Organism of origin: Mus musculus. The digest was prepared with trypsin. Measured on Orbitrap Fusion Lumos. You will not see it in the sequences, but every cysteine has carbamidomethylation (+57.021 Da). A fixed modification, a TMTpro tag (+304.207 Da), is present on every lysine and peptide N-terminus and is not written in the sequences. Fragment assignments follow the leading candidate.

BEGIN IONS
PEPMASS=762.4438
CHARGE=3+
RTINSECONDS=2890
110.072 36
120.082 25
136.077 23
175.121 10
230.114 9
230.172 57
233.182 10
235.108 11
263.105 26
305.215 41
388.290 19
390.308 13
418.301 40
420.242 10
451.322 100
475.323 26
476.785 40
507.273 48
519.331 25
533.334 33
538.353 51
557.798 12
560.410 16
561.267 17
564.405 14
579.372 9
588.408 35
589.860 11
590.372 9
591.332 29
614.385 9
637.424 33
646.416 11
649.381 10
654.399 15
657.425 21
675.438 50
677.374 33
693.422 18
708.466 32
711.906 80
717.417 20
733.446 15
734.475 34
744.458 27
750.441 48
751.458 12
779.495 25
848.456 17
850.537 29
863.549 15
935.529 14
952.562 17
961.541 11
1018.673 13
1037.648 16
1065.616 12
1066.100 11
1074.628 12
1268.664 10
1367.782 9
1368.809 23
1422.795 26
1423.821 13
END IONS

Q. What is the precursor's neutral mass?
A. 2284.310 Da, from (m/z − 1.00728) × 3.

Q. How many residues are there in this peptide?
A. The peptide is 15 residues long.

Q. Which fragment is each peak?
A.
m/z 451.322: y1
m/z 579.372: y2
m/z 693.422: y4
m/z 750.441: y5
m/z 952.562: b5
m/z 476.785: b5^2+
m/z 589.860: b7^2+
m/z 654.399: b8^2+
m/z 1422.795: b9
m/z 711.906: b9^2+
m/z 961.541: y7-NH3
m/z 935.529: b5-NH3
m/z 136.077: imm(Y)
m/z 305.215: intact tag

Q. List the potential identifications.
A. RYTLNILEDIGGGQK 99%
Probable co-eluting peptide: SDPIMLLK [z=2] - b2 507.273, y2 564.405, b4 717.417, b5 848.456, y6 1018.673, b7 1074.628